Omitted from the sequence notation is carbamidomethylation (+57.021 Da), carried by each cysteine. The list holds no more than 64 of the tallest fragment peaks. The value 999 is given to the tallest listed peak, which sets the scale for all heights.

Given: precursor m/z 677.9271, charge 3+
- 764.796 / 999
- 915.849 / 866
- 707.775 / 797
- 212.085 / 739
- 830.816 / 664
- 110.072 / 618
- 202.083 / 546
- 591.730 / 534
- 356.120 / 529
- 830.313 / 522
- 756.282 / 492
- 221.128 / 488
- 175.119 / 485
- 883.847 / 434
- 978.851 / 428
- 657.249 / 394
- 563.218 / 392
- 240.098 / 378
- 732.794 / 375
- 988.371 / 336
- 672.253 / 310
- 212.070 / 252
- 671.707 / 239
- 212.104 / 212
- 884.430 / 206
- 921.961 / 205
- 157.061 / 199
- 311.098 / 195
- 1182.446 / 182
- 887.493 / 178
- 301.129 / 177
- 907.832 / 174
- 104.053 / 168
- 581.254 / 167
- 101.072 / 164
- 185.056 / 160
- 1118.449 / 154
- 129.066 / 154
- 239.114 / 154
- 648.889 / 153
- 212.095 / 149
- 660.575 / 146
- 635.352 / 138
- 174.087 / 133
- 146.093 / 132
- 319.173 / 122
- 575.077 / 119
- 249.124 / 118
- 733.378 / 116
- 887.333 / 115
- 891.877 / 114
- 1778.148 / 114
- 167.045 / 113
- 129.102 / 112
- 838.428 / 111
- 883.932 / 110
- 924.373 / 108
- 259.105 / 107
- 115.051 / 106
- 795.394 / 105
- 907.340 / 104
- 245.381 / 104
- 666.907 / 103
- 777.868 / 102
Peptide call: SNGNMNTMGHMM[+15.9949]EMMGSR (55%); alternatively SNGNMNTMGHM[+15.9949]MEMMGSR (40%)
Protein match: Cyclic AMP-responsive element-binding protein 5 (CREB5, Q02930) | Protein's organism: Homo sapiens
Peak labels (first sequence): 764.796 is y13++, 915.849 is y16++, 707.775 is y12++, 830.816 is y14++ iso1, 110.072 is imm H, 202.083 is b2+, 591.730 is y10++, 356.120 is b4-NH3+, 830.313 is y14++, 756.282 is y13-NH3++, 175.119 is y1+, 883.847 is y16-CH4SO++, 657.249 is y11++, 563.218 is y9++, 732.794 is y13-CH4SO++, 988.371 is y8+, 672.253 is prec-NH3+++, 1182.446 is y10+, 104.053 is imm M, 581.254 is y5+, 185.056 is b2-NH3+, 1118.449 is y10-CH4SO+, 174.087 is a2+, 319.173 is y3+, 887.333 is y15++, 924.373 is y8-CH4SO+, 259.105 is b3+, 907.340 is b9+

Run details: Species of origin: Homo sapiens. Sample details: strain: U2OS; material: cells; method: Q Exactive HF; fraction: F5. Ion dissociation was performed by HCD.